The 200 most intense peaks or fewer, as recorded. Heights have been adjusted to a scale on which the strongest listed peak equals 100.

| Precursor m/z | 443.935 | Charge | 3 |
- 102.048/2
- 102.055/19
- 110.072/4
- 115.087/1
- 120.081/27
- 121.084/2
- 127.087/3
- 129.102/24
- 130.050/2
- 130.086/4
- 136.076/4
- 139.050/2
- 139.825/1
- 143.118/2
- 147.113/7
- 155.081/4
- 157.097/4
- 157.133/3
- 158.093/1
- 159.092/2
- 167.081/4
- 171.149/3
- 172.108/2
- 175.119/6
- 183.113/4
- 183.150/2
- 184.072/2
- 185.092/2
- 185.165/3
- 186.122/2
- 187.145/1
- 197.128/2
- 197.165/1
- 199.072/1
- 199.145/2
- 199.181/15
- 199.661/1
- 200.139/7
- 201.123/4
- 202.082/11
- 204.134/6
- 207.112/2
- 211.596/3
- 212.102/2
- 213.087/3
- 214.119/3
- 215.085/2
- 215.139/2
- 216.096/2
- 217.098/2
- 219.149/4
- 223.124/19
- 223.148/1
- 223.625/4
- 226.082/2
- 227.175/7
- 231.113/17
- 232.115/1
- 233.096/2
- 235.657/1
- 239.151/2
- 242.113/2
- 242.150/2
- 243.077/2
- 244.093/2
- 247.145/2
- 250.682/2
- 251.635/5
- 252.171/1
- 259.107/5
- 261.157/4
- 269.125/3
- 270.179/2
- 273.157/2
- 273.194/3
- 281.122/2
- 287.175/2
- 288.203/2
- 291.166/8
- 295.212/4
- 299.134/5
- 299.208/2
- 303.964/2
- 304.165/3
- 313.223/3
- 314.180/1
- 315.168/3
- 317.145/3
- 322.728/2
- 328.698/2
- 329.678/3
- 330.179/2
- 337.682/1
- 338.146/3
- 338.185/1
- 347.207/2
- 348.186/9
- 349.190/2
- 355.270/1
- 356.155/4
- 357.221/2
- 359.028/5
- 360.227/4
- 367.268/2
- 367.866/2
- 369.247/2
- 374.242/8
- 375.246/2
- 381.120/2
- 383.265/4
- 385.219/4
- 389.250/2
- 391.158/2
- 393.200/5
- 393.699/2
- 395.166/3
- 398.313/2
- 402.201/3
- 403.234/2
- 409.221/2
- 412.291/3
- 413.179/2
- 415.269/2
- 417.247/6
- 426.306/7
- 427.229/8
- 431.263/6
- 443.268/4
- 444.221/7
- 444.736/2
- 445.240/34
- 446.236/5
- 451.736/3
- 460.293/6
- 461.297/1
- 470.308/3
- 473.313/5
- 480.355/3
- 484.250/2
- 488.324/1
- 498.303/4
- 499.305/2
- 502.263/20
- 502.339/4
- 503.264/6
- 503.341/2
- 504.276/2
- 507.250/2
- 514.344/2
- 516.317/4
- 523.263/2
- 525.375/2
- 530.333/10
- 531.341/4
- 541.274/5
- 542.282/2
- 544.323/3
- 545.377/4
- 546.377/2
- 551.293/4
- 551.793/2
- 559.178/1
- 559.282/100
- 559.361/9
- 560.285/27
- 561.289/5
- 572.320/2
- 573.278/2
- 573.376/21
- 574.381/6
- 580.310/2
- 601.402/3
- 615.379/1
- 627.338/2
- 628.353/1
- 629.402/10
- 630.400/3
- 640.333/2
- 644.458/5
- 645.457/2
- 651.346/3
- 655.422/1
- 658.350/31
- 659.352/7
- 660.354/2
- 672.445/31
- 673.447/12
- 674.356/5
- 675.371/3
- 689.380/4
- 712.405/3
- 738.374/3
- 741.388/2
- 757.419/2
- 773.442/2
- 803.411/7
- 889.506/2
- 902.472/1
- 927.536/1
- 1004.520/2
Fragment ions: [(120.081, "imm F"), (121.084, "imm F M+1"), (127.087, "internal GP-CO"), (129.102, "y1-H2O"), (130.086, "y1-NH3"), (147.113, "y1"), (155.081, "internal GP"), (157.097, "internal VG"), (171.149, "internal VV-CO"), (183.113, "b2-NH3"), (184.072, "internal GSG-H2O"), (186.122, "y2-H2O"), (199.145, "internal VV"), (199.181, "internal II-CO"), (200.139, "b2"), (202.082, "internal GSG"), (204.134, "y2"), (212.102, "internal GGP"), (214.119, "y5-H2O²⁺"), (219.149, "internal FV-CO"), (223.124, "y5²⁺"), (223.625, "y5²⁺ M+1"), (227.175, "internal II"), (242.113, "internal PGS"), (247.145, "internal FV"), (251.635, "y6²⁺"), (261.157, "internal IF"), (269.125, "internal GGPG"), (273.157, "y3-H2O"), (291.166, "y3"), (295.212, "b3-H2O"), (299.134, "internal GPGS"), (313.223, "b3"), (329.678, "y8²⁺"), (330.179, "y4-H2O"), (348.186, "y4"), (349.190, "y4 M+1"), (355.270, "internal KII"), (360.227, "internal IFV"), (374.242, "internal IIF"), (375.246, "internal IIF M+1"), (398.313, "a4"), (403.234, "internal FVVG"), (426.306, "b4"), (427.229, "y5-H2O"), (473.313, "internal IIFV"), (484.250, "y6-H2O"), (502.263, "y6"), (502.339, "internal KIIF"), (503.264, "y6 M+1"), (503.341, "internal KIIF M+1"), (541.274, "y7-H2O"), (542.282, "y7-H2O M+1"), (545.377, "a5"), (546.377, "a5 M+1"), (559.282, "y7"), (560.285, "y7 M+1"), (561.289, "y7 M+2"), (573.376, "b5"), (574.381, "b5 M+1"), (640.333, "y8-H2O"), (655.422, "b6-NH3"), (658.350, "y8"), (659.352, "y8 M+1"), (660.354, "y8 M+2"), (672.445, "b6"), (673.447, "b6 M+1"), (757.419, "y9")]
Suggested sequence: AKIIFVVGGPGSGK
Confidence: high
Next best: nothing close
PTMs: none; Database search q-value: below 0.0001; Protein: Adenylate kinase isoenzyme 1 (Ak1, Q9R0Y5); Protein's organism: Mus musculus; Neutral mass: 1328.783 Da; Residues the ladder does not order: A1-K2

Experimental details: The specimen is from Mus musculus. The protease used was trypsin. Instrument: Q Exactive HF; fragmentation: HCD.